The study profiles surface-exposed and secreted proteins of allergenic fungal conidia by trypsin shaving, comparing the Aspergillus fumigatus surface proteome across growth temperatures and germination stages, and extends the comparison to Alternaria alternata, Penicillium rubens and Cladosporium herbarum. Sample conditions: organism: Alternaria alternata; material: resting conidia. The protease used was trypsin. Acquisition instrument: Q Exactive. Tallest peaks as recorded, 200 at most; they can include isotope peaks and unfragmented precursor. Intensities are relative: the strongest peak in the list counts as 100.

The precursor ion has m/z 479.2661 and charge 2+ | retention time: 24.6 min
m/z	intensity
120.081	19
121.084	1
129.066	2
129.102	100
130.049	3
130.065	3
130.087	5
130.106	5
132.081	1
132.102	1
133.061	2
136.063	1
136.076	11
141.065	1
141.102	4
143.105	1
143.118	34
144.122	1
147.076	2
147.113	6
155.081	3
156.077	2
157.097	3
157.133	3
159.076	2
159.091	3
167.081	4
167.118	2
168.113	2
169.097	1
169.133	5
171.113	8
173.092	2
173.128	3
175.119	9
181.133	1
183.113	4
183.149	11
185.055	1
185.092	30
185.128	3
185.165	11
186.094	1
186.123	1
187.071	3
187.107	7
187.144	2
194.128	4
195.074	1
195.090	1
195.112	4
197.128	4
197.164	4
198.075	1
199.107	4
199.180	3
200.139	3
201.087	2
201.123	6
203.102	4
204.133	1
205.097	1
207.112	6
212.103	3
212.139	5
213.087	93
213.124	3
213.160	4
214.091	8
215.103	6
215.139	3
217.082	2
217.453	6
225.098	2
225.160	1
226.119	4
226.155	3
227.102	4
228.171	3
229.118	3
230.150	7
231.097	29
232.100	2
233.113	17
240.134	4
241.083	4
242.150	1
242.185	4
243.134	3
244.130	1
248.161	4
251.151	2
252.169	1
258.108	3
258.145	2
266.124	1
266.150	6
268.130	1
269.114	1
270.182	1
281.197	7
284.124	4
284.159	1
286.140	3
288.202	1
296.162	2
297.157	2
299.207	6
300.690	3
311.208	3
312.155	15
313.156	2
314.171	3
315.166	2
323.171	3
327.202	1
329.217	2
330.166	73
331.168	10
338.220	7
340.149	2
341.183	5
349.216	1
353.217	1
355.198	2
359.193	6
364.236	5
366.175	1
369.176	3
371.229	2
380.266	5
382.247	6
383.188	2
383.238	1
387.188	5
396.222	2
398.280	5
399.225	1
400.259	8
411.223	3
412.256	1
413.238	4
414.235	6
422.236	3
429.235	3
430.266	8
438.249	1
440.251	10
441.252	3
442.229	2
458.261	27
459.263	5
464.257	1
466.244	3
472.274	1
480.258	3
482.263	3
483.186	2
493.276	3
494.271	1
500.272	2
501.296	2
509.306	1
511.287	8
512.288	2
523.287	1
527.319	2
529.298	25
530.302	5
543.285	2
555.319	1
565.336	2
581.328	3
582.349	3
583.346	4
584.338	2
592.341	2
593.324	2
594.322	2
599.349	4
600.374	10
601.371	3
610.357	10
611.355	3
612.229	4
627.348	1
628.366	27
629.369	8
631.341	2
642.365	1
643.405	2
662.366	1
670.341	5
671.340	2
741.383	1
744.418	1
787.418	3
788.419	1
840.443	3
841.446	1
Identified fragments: {"143.12": "a2", "144.12": "a2 M+1", "171.11": "b2", "215.10": "y2-H2O", "233.11": "y2", "281.20": "b3-H2O", "299.21": "b3", "312.16": "y3-H2O", "313.16": "y3-H2O M+1", "330.17": "y3", "331.17": "y3 M+1", "341.18": "internal-KTE-H2O", "359.19": "internal-KTE", "382.25": "b4-H2O", "400.26": "b4", "411.22": "y4-H2O", "429.24": "y4", "458.26": "internal-KTEV", "459.26": "internal-KTEV M+1", "472.27": "internal-IKTE", "511.29": "b5-H2O", "512.29": "b5-H2O M+1", "529.30": "b5", "530.30": "b5 M+1", "600.37": "a6", "610.36": "b6-H2O", "611.36": "b6-H2O M+1", "628.37": "b6", "629.37": "b6 M+1", "787.42": "y7", "788.42": "y7 M+1", "840.44": "b8", "841.45": "b8 M+1"}
Peptide: GIKTEVPDV
Probability: 99%
Modifications: none
Chemical formula: C42H72N10O15
Precursor error: -0.2 ppm
Explained intensity: 31%
From protein: Elongation factor 2 (AA0117_g10212, A0A177DKK1)
Position in protein: 828-836
Peptide ends: one end was not made by the enzyme
Order not shown by the fragments: G1-I2